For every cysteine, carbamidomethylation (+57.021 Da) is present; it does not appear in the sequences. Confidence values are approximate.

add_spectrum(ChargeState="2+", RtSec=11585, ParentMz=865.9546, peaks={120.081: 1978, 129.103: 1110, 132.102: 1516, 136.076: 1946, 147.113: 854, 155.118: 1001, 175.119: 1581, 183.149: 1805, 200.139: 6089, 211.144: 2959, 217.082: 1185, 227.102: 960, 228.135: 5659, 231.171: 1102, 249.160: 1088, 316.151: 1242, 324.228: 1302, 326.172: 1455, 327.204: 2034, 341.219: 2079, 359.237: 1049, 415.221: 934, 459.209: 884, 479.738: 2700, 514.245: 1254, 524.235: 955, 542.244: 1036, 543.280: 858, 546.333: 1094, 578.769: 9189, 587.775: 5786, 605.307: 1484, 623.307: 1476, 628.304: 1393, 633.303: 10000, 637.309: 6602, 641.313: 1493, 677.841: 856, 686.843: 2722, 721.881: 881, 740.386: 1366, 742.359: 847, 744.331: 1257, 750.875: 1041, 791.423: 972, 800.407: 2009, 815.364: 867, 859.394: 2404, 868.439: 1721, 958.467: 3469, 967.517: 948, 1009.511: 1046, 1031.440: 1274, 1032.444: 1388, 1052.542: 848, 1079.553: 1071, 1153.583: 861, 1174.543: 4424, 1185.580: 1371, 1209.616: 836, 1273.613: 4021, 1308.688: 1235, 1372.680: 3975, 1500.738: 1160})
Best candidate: M[+15.9949]RESIPEVSEVVQVL - firm, 99%
Mods: oxidation on M1
Formula: C74H127N19O26S
Precursor mass error: +1.5 ppm
Backbone bonds with an ion: 8 of 14
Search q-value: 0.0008
Observed mass: 1729.895 Da
Labelled peaks:
y1 132.102
int(IP-CO) 183.149
int(VQ-CO) 200.139
int(IP) 211.144
int(ES) 217.082
int(PE) 227.102
int(VQ) 228.135
y2 231.171
int(EVS) 316.151
int(PEV) 326.172
int(VVQ) 327.204
y3-H2O 341.219
int(VSEV) 415.221
b8++ 479.738
b9-H2O++ 514.245
int(PEVSE) 542.244
b10-H2O++ 578.769
b10++ 587.775
a5 605.307
b11-H2O++ 628.304
b5 633.303
b11++ 637.309
int(PEVSEV) 641.313
b12-H2O++ 677.841
b12++ 686.843
b13-NH3++ 742.359
b13++ 750.875
b14++ 800.407
b7 859.394
b8 958.467
b10 1174.543
b11-CH4SO 1209.616
b11 1273.613
b12-CH4SO 1308.688
b12 1372.680
b13 1500.738

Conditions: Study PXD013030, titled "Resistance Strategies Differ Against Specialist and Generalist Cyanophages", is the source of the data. Sample conditions: organism: Synechococcus; treatment: cyanophage infection. Enzymatic digestion was performed using trypsin. Fragmentation was carried out by HCD, with Q Exactive as the instrument.